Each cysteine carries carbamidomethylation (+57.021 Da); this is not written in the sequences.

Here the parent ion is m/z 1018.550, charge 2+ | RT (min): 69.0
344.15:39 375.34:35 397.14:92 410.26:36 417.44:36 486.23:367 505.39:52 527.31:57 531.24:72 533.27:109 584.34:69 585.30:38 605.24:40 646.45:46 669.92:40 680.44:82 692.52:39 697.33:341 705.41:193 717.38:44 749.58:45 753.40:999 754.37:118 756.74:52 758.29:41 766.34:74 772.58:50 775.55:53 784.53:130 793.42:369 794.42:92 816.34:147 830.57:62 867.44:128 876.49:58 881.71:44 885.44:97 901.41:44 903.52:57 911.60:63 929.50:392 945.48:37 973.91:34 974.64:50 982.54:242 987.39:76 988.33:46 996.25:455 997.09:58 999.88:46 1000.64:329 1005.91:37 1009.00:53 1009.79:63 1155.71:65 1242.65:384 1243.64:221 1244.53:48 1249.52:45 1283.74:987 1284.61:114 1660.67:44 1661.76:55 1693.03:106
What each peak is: -
Likeliest peptide: none found
Precursor neutral mass: 2035.085 Da

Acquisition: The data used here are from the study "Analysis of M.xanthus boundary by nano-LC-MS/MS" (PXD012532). Source organism: Myxococcus xanthus DK 1622. Conditions of this sample: strain: DK1622; material: colony cells from interaction zone; medium: CTT agar (1.5%); pairing: wild type with wild type (non-boundary); genotype: wild type. Enzymatic digestion was performed using trypsin. Setup: LTQ Orbitrap Velos, CID. Fragments were measured at unit resolution, so match them within 0.5 m/z.